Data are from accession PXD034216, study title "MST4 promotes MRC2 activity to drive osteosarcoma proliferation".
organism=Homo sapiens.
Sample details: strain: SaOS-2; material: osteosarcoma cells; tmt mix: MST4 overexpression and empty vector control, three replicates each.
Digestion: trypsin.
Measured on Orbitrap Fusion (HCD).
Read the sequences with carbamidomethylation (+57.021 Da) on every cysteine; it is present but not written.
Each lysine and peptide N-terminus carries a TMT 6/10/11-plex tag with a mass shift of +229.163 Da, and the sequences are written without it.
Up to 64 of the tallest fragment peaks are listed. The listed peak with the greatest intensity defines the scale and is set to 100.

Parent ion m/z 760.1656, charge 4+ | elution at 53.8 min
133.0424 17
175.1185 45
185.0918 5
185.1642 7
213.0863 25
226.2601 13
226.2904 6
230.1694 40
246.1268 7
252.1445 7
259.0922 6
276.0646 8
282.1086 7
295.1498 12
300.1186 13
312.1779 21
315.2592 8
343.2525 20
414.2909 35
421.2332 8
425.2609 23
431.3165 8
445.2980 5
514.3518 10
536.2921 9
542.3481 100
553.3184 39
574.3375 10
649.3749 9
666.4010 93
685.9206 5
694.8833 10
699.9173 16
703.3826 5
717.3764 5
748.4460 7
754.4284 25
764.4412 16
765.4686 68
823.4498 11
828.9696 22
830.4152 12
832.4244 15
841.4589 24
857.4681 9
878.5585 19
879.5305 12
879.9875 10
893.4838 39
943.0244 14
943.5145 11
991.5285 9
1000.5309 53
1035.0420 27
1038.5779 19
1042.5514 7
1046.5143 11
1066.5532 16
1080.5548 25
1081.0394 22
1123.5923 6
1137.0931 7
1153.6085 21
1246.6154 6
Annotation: b3 at 542.3481, y5 at 666.4010, y6 at 765.4686, b14++ at 1000.5309, y1 at 175.1185, cleaved tag at 230.1694, y4 at 553.3184, b12++ at 893.4838, b2 at 414.2909, PD internal at 213.0863, b15++ at 1080.5548, b5 at 754.4284, b6 at 841.4589, y3 at 425.2609, b11++ at 828.9696, y2 at 312.1779, y9 at 1153.6085, b1 at 343.2525, y7 at 878.5585, y8 at 1038.5779, immonium C(cam) at 133.0424, b9++ at 699.9173, b10++ at 764.4412, b13++ at 943.0244, PDS internal at 300.1186, y2-NH3 at 295.1498, b6-H2O at 823.4498, a3 at 514.3518, SKE internal at 574.3375, y5-NH3 at 649.3749, y4-NH3 at 536.2921, b14-H2O++ at 991.5285, DC internal at 276.0646, a1 at 315.2592, y15++ at 1042.5514, PDS-H2O internal at 282.1086, b16++ at 1137.0931, y6-NH3 at 748.4460, EE internal at 259.0922, SKEE internal at 703.3826, SK internal at 445.2980, PD-CO internal at 185.0918
Best candidate: LAQPDSLSKEEEVDCLVLQLHR
Probability correct: 99%
Alternatives: n/a
Monoisotopic mass: 3036.6320 Da
Matched intensity: 81%
Cleavages seen: 19 of 21
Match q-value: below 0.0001
From protein: MIF4G domain-containing protein (MIF4GD, A9UHW6)
Protein's organism: Homo sapiens
Residues whose order the peaks leave open: P4-D5, S8-K9